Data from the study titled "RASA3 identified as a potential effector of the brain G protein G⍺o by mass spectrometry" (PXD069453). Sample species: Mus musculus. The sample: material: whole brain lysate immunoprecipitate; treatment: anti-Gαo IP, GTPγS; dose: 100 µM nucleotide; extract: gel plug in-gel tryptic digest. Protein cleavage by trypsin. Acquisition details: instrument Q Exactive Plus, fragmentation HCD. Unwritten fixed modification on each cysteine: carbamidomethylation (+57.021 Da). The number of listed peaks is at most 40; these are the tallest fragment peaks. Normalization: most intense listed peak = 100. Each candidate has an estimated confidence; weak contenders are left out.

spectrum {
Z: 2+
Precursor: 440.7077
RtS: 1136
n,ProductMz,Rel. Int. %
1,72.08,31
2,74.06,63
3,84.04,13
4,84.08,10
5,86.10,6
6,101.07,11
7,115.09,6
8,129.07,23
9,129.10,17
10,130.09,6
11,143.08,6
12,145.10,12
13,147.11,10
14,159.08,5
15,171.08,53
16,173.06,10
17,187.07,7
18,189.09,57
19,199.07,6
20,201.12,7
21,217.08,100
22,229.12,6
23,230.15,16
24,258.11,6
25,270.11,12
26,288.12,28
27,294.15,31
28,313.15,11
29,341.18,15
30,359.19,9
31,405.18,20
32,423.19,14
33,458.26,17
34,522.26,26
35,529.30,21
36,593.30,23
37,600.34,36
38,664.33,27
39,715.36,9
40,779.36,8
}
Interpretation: TDAAVEM(ox)K (99%)
Monoisotopic mass: 879.4008 Da
Mass error: +0.1 ppm
Explained intensity: 82%
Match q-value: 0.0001
Source protein: Drebrin (Dbn1, Q9QXS6)
Position in protein: 166-173
Organism: Mus musculus
Precursor neutral mass: 879.401 Da
Interpreted peaks:
imm(V) 72.08
a(1) 74.06
imm(E-H2O) 84.04
imm(K-NH3) 84.08
AA-CO internal 115.09
y(1)-H2O 129.10
y(1)-NH3 130.09
AA internal 143.08
y(1) 147.11
DA-CO internal 159.08
DA internal 187.07
a(2) 189.09
b(2)-H2O 199.07
VE-CO internal 201.12
b(2) 217.08
VE internal 229.12
y(2)-CH4SO 230.15
DAA internal 258.11
b(3)-H2O 270.11
b(3) 288.12
y(2) 294.15
y(3)-CH4SO 359.19
y(3)-H2O 405.18
y(3) 423.19
y(4)-CH4SO 458.26
y(4) 522.26
y(5)-CH4SO 529.30
y(5) 593.30
y(6)-CH4SO 600.34
y(6) 664.33
y(7)-CH4SO 715.36
y(7) 779.36